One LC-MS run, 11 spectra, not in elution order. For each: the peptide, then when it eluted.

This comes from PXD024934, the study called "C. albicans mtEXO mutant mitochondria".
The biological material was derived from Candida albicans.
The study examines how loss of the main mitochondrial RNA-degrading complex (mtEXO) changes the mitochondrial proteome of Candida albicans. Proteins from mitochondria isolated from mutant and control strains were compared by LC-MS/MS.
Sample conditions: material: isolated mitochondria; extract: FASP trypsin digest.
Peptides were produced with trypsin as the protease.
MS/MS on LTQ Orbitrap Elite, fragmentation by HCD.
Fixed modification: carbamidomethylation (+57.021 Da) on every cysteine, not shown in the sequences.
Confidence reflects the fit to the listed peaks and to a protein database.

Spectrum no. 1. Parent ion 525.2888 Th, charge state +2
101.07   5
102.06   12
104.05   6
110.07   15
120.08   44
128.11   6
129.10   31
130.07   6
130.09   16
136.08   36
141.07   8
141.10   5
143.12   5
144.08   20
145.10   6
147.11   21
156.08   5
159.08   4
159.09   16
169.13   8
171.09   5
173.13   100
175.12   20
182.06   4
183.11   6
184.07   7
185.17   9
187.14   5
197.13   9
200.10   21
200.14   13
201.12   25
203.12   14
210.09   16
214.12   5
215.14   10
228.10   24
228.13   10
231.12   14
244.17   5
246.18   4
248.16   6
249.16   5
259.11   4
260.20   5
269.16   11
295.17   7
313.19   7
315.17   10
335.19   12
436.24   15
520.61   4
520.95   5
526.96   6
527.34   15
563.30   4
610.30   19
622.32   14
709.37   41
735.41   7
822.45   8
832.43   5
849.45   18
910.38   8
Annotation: 147.11 = y1, 248.16 = y2, 335.19 = y3, 436.24 = y4, 622.32 = y5, 735.41 = y6, 849.45 = y7, 201.12 = b2, 315.17 = b3, 129.10 = y1-H2O, 130.09 = y1-NH3, 832.43 = y7-NH3, 183.11 = b2-H2O, 173.13 = a2, 159.09 = imm W
Putative peptide: SINLWTSTK
Probability correct: 99%
Retention time: 70.6 min

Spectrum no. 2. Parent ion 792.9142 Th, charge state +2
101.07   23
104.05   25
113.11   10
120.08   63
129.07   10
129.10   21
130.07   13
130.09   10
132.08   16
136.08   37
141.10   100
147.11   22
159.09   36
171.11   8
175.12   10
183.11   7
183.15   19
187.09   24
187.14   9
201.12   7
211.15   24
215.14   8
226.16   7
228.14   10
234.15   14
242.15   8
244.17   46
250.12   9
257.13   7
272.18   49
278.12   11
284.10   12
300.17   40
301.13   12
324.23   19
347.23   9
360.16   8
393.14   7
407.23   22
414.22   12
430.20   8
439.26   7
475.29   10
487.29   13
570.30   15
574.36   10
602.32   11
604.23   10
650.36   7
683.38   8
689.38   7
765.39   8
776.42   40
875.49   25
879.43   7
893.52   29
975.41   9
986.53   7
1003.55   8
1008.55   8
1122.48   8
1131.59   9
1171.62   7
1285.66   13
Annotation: 147.11 = y1, 244.17 = y2, 407.23 = y3, 570.30 = y4, 683.38 = y5, 893.52 = y7, 1008.55 = y8, 1171.62 = y9, 1285.66 = y10, 300.17 = b2, 414.22 = b3, 129.10 = y1-H2O, 130.09 = y1-NH3, 226.16 = y2-H2O, 272.18 = a2, 324.23 = internal PII, 393.14 = internal NYD, 439.26 = internal DPII, 487.29 = internal PIIY, 650.36 = internal PIIYY, 136.08 = imm Y, 159.09 = imm W
Putative peptide: LWNYDPIIYYPK
Probability correct: 99%
Retention time: 125.2 min

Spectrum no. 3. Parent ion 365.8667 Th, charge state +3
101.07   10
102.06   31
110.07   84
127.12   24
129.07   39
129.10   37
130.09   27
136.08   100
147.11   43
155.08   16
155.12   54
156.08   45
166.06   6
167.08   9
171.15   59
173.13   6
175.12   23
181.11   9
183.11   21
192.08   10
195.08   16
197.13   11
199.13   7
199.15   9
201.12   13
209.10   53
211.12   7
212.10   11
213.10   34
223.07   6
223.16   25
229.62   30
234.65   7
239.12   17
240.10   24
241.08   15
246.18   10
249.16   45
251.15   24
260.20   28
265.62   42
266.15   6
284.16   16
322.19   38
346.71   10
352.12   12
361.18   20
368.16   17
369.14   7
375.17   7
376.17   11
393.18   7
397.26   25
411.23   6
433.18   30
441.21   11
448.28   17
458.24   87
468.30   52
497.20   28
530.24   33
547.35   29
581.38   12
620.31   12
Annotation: 147.11 = y1, 260.20 = y2, 397.26 = y3, 199.13 = y3^2+, 468.30 = y4, 234.65 = y4^2+, 581.38 = y5, 129.10 = y1-H2O, 130.09 = y1-NH3, 346.71 = y6-H2O^2+, 411.23 = y7-H2O^2+, 239.12 = b2-H2O, 240.10 = b2-NH3, 368.16 = b3-H2O, 369.14 = b3-NH3, 497.20 = b4-H2O, 101.07 = a1, 322.19 = internal IAH, 102.06 = imm E, 110.07 = imm H
Putative peptide: QQEEIAHIK
Probability correct: 99%
Retention time: 26.7 min

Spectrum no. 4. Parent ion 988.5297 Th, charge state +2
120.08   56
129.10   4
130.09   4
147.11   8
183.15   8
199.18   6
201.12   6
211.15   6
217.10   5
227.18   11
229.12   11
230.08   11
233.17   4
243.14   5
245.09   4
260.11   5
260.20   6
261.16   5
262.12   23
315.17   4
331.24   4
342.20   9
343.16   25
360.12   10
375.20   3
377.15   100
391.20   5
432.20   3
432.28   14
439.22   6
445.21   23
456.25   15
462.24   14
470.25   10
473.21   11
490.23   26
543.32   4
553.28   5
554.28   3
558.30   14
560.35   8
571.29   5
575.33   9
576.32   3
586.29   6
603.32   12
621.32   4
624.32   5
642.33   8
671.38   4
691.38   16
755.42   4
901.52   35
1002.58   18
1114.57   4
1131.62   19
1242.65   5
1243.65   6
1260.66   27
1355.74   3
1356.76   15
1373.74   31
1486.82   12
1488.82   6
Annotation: 147.11 = y1, 260.20 = y2, 331.24 = y3, 432.28 = y4, 560.35 = y5, 691.38 = y6, 901.52 = y8, 1002.58 = y9, 1131.62 = y10, 1260.66 = y11, 1373.74 = y12, 1486.82 = y13, 262.12 = b2, 377.15 = b3, 490.23 = b4, 603.32 = b5, 129.10 = y1-H2O, 130.09 = y1-NH3, 543.32 = y5-NH3, 1242.65 = y11-H2O, 1355.74 = y12-H2O, 245.09 = b2-NH3, 360.12 = b3-NH3, 473.21 = b4-NH3, 586.29 = b5-NH3, 462.24 = a4, 575.33 = a5, 183.15 = internal PI-CO, 199.18 = internal LL-CO, 201.12 = internal DL-CO, 211.15 = internal PI, 227.18 = internal LL, 229.12 = internal DL, 230.08 = internal ND, 243.14 = internal LE, 260.11 = internal MQ, 342.20 = internal DLL, 343.16 = internal NDL, 432.20 = internal MQTA, 456.25 = internal NDLL, 470.25 = internal PIMQ, 571.29 = internal PIMQT, 642.33 = internal PIMQTA, 120.08 = imm F, 1243.65 = y11-H2O iso1
Putative peptide: FNDLLLEETPIMQTAIK
Probability correct: 99%
Retention time: 141.4 min

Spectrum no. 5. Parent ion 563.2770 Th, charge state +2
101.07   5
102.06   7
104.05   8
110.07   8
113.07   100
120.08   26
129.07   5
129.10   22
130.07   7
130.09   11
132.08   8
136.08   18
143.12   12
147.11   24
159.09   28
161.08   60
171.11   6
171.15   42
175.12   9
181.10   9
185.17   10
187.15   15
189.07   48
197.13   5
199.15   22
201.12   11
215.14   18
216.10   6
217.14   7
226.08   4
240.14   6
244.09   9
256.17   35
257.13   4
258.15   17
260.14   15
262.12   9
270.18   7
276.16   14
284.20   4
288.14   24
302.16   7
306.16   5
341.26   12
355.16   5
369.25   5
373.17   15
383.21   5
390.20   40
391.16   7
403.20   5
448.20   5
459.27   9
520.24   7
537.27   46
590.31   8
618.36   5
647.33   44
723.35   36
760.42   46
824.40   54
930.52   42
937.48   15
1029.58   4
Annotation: 147.11 = y1, 276.16 = y2, 390.20 = y3, 537.27 = y4, 723.35 = y5, 824.40 = y6, 937.48 = y7, 189.07 = b2, 302.16 = b3, 403.20 = b4, 129.10 = y1-H2O, 130.09 = y1-NH3, 258.15 = y2-H2O, 373.17 = y3-NH3, 520.24 = y4-NH3, 161.08 = a2, 187.15 = internal IT-CO, 197.13 = internal IT-H2O, 215.14 = internal IT, 216.10 = internal NE-CO, 226.08 = internal NE-H2O, 244.09 = internal NE, 260.14 = internal TW-CO, 262.12 = internal FN, 288.14 = internal TW, 391.16 = internal FNE, 448.20 = internal WFN, 102.06 = imm E, 104.05 = imm M, 120.08 = imm F, 159.09 = imm W
Putative peptide: GMITWFNEK
Probability correct: 99%
Retention time: 101.0 min

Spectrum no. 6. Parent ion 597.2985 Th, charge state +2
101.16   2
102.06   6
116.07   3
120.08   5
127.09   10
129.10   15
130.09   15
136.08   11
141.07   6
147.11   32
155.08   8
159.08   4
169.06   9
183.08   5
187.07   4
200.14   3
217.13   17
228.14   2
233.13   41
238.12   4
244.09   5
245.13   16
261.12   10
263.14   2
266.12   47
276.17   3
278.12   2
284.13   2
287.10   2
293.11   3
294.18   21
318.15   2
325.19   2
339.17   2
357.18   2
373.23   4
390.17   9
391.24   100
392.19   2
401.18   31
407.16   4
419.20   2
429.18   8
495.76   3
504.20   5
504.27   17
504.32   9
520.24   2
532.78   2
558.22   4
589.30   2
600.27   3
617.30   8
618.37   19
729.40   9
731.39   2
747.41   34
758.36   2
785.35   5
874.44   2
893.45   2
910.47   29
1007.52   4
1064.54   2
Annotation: 147.11 = y1, 294.18 = y2, 391.24 = y3, 504.32 = y4, 618.37 = y5, 747.41 = y6, 910.47 = y7, 1007.52 = y8, 504.27 = y8^2+, 1064.54 = y9, 532.78 = y9^2+, 187.07 = b2, 284.13 = b3, 129.10 = y1-H2O, 130.09 = y1-NH3, 276.17 = y2-H2O, 373.23 = y3-H2O, 729.40 = y6-H2O, 893.45 = y7-NH3, 169.06 = b2-H2O, 266.12 = b3-H2O, 429.18 = b4-H2O, 558.22 = b5-H2O, 785.35 = b7-H2O, 102.06 = a1, 159.08 = a2, 127.09 = internal GP-CO, 155.08 = internal GP, 200.14 = internal NL-CO, 217.13 = internal PF-CO, 228.14 = internal NL, 233.13 = internal PY-CO, 244.09 = internal EN, 245.13 = internal PF, 261.12 = internal PY, 293.11 = internal YE, 318.15 = internal GPY, 325.19 = internal NLP, 339.17 = internal ENL-H2O, 357.18 = internal ENL, 390.17 = internal PYE, 407.16 = internal YEN, 520.24 = internal YENL, 617.30 = internal PYENL, 120.08 = imm F, 136.08 = imm Y
Putative peptide: EGPYENLPFK
Probability correct: 99%
Retention time: 78.8 min

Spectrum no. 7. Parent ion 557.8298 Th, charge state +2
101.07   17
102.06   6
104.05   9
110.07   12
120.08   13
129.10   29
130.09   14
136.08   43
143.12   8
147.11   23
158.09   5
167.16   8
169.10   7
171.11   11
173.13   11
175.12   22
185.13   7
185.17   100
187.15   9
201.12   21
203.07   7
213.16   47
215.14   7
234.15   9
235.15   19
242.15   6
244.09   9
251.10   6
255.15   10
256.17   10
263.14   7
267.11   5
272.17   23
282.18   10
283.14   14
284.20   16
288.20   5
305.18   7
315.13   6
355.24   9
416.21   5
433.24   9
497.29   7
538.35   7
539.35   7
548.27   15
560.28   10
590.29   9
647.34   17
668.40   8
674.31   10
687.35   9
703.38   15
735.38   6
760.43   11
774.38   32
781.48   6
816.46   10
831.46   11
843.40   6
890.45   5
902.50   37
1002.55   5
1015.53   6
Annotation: 147.11 = y1, 234.15 = y2, 305.18 = y3, 433.24 = y4, 548.27 = y5, 647.34 = y6, 760.43 = y7, 831.46 = y8, 902.50 = y9, 213.16 = b2, 284.20 = b3, 355.24 = b4, 129.10 = y1-H2O, 130.09 = y1-NH3, 416.21 = y4-NH3, 185.17 = a2, 242.15 = internal VAA, 256.17 = internal AAL, 315.13 = internal DQA, 101.07 = imm Q
Putative peptide: IVAALVDQASK
Probability correct: 99%
Retention time: 55.9 min

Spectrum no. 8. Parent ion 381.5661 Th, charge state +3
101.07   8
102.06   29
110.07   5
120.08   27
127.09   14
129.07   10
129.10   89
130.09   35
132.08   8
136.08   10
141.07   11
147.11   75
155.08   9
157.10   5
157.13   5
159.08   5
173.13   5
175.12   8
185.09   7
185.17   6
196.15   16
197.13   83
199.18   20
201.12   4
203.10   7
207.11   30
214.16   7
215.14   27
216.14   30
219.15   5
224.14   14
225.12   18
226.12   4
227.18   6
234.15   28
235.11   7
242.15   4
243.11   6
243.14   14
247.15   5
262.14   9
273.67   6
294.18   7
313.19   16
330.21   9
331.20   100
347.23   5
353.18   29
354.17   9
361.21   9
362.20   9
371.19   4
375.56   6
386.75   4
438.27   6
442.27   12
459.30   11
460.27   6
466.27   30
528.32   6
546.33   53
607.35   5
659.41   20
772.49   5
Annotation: 147.11 = y1, 234.15 = y2, 331.20 = y3, 459.30 = y4, 546.33 = y5, 273.67 = y5^2+, 659.41 = y6, 330.21 = y6^2+, 772.49 = y7, 386.75 = y7^2+, 242.15 = b2, 371.19 = b3, 129.10 = y1-H2O, 130.09 = y1-NH3, 216.14 = y2-H2O, 313.19 = y3-H2O, 157.10 = y3-H2O^2+, 442.27 = y4-NH3, 528.32 = y5-H2O, 224.14 = b2-H2O, 225.12 = b2-NH3, 353.18 = b3-H2O, 354.17 = b3-NH3, 466.27 = b4-H2O, 101.07 = a1, 214.16 = a2, 375.56 = precursor-H2O^3+, 173.13 = internal IS-CO, 185.09 = internal PS, 199.18 = internal LI-CO, 201.12 = internal IS, 215.14 = internal LE-CO, 227.18 = internal LI, 243.14 = internal LE, 102.06 = imm E
Putative peptide: QLELISKPSK
Probability correct: 99%
Retention time: 41.5 min

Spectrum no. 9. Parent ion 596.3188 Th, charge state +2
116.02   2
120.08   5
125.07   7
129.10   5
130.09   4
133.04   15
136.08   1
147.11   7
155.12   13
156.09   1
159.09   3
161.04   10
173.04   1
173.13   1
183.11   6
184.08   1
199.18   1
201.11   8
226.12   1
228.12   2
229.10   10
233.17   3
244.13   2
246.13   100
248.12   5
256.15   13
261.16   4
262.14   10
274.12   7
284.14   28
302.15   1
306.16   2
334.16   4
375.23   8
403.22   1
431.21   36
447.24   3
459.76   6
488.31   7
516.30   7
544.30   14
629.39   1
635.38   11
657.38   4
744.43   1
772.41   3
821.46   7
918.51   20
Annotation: 147.11 = y1, 262.14 = y2, 375.23 = y3, 488.31 = y4, 635.38 = y5, 821.46 = y6, 918.51 = y7, 459.76 = y7^2+, 516.30 = y8^2+, 274.12 = b2, 129.10 = y1-H2O, 130.09 = y1-NH3, 244.13 = y2-H2O, 133.04 = a1, 246.13 = a2, 233.17 = internal FI-CO, 256.15 = internal PW-CO, 261.16 = internal FI, 284.14 = internal PW, 306.16 = internal WF-CO, 334.16 = internal WF, 431.21 = internal PWF, 447.24 = internal WFI, 544.30 = internal LPWF, 657.38 = internal PWFII, 772.41 = internal PWFIID, 120.08 = imm F, 159.09 = imm W
Putative peptide: CLPWFIIDK
Probability correct: 99%
Retention time: 134.8 min

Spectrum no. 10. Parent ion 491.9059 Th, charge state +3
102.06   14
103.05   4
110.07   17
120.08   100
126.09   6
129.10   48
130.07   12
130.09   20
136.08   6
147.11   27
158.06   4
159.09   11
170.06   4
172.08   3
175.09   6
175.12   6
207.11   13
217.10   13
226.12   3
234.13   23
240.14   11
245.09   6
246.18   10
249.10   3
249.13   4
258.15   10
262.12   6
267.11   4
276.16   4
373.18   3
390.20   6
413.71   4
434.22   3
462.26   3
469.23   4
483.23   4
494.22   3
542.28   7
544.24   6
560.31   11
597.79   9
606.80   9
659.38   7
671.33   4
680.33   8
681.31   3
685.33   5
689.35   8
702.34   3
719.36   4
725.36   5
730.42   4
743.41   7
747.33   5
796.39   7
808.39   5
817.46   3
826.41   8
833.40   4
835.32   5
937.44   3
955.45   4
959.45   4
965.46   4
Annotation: 147.11 = y1, 276.16 = y2, 390.20 = y3, 560.31 = y5, 689.35 = y6, 826.41 = y7, 413.71 = y7^2+, 955.45 = y8, 542.28 = y9^2+, 606.80 = y10^2+, 680.33 = y11^2+, 262.12 = b2, 129.10 = y1-H2O, 130.09 = y1-NH3, 258.15 = y2-H2O, 671.33 = y6-H2O, 808.39 = y7-H2O, 937.44 = y8-H2O, 469.23 = y8-H2O^2+, 597.79 = y10-H2O^2+, 245.09 = b2-NH3, 234.13 = a2, 249.10 = internal EH-H2O, 267.11 = internal EH, 102.06 = imm E, 110.07 = imm H, 120.08 = imm F
Putative peptide: NFEKEHEGLNEK
Probability correct: 99%
Retention time: 23.9 min

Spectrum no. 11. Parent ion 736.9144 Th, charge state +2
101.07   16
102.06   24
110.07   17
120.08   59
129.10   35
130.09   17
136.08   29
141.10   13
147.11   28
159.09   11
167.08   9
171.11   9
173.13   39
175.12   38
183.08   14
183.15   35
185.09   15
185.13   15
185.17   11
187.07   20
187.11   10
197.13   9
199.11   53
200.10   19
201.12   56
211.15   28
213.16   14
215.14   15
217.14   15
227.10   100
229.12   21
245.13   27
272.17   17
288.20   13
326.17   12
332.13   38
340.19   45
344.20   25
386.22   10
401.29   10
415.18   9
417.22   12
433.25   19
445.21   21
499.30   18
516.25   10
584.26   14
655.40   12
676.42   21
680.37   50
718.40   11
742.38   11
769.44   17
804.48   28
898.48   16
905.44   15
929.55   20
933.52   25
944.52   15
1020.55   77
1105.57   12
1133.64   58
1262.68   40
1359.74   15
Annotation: 175.12 = y1, 288.20 = y2, 401.29 = y3, 676.42 = y5, 804.48 = y6, 933.52 = y7, 1020.55 = y8, 1133.64 = y9, 1262.68 = y10, 1359.74 = y11, 680.37 = y11^2+, 211.15 = b2, 340.19 = b3, 183.15 = a2, 101.07 = imm Q, 102.06 = imm E, 120.08 = imm F
Putative peptide: IPELSEQFQILR
Probability correct: 99%
Retention time: 118.8 min